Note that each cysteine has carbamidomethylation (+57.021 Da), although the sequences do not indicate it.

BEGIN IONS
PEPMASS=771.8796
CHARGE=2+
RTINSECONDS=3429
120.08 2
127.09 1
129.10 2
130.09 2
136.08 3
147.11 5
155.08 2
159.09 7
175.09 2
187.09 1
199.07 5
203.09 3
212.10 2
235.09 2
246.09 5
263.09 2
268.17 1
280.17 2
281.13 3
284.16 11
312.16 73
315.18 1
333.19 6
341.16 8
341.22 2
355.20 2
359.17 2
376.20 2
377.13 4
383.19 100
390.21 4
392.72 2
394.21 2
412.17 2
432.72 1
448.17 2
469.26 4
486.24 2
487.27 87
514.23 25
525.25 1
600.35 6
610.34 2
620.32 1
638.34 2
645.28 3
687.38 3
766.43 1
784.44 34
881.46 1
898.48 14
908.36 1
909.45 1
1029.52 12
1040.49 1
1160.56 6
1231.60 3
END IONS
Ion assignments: 383.19 b4, 487.27 y4, 312.16 b3, 784.44 y7, 514.23 b5, 898.48 y8, 1029.52 y9, 284.16 a3, 341.16 int. PGW, 159.09 imm W, 1160.56 y10, 333.19 y2, 600.35 y5, 246.09 int. MN, 199.07 b2, 147.11 y1, 390.21 y3, 377.13 int. MMN, 469.26 y4-H2O, 203.09 int. AM, 645.28 b6, 687.38 y6, 1231.60 y11, 175.09 int. AM-CO, 355.20 a4, 638.34 int. PSLPGW, 130.09 y1-NH3, 235.09 int. MM-CO, 263.09 int. MM, 129.10 y1-H2O, 392.72 y7++, 212.10 int. NP, 486.24 a5, 155.08 int. PG, 448.17 int. AMMN, 766.43 y7-H2O, 881.46 y8-NH3, 127.09 int. PG-CO, 315.18 y2-H2O, 268.17 int. LPG
Rank 1: TN[Ammonia-loss]LAMMNPSLPGWK, likely
Precursor neutral mass: 1541.745 Da

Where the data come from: Material from Homo sapiens was analysed. The proteins underwent trypsin digestion. The instrument in this experiment was Q Exactive; ions were fragmented by HCD.